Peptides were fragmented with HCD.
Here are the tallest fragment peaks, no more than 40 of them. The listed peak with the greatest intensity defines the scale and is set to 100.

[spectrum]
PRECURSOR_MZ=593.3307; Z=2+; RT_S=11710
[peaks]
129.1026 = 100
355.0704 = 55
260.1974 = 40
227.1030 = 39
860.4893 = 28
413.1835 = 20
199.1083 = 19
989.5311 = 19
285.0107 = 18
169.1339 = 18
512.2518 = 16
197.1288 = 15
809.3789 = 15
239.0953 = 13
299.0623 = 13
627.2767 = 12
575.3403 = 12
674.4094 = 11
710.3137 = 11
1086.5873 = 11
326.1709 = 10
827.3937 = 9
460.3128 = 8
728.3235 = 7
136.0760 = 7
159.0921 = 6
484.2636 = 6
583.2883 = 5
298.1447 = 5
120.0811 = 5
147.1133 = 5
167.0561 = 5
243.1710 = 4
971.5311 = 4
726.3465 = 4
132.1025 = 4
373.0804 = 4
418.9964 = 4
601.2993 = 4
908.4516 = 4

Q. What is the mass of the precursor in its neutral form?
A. A neutral mass of 1184.647 Da follows from (m/z − 1.00728) × 2.

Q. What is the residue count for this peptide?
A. The peptide is 10 residues long.

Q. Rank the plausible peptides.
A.
- VPEWVDTVKL (prob. 99%)

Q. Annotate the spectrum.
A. [(132.10, "y(1) +L"), (260.20, "y(2) +K"), (460.31, "y(4) +TV"), (575.34, "y(5) +D"), (674.41, "y(6) +V"), (860.49, "y(7) +W"), (989.53, "y(8) +E"), (1086.59, "y(9) +P"), (197.13, "b(2) +VP"), (326.17, "b(3) +E"), (512.25, "b(4) +W"), (726.35, "b(6) +VD"), (827.39, "b(7) +T"), (243.17, "y(2)-NH3"), (809.38, "b(7)-H2O"), (908.45, "b(8)-H2O"), (169.13, "a(2)"), (413.18, "PEW internal"), (627.28, "PEWVD internal"), (728.32, "PEWVDT internal"), (159.09, "W immonium")]